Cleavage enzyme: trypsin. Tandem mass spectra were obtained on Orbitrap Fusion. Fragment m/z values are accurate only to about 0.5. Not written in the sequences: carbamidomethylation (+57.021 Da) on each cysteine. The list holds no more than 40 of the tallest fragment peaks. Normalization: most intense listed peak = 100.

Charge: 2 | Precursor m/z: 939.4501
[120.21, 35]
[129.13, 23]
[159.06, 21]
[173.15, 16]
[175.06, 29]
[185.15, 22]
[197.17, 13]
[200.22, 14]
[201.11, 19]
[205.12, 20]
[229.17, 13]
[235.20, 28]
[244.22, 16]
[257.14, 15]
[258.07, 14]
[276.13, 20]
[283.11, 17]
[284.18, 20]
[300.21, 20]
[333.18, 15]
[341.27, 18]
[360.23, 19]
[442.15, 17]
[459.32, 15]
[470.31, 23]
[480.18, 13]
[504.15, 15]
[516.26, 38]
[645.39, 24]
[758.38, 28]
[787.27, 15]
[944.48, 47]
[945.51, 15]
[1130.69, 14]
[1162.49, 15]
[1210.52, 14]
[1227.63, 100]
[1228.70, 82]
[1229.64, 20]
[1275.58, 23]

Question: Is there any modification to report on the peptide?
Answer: The answer is no.

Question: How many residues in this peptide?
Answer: A total of 17 residues.

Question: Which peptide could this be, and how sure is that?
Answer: FGFQGNPWGELEGVANR [very high]

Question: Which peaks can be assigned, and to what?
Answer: 159.06 W immonium | 175.06 y1 | 205.12 b2 | 360.23 y3 | 442.15 y4-NH3 | 459.32 y4 | 480.18 b4 | 516.26 y5 | 645.39 y6 | 758.38 y7 | 944.48 y9 | 945.51 y9 M+1 | 1130.69 y10 | 1210.52 y11-NH3 | 1227.63 y11 | 1228.70 y11 M+1

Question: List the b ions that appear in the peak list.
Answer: b2 and b4.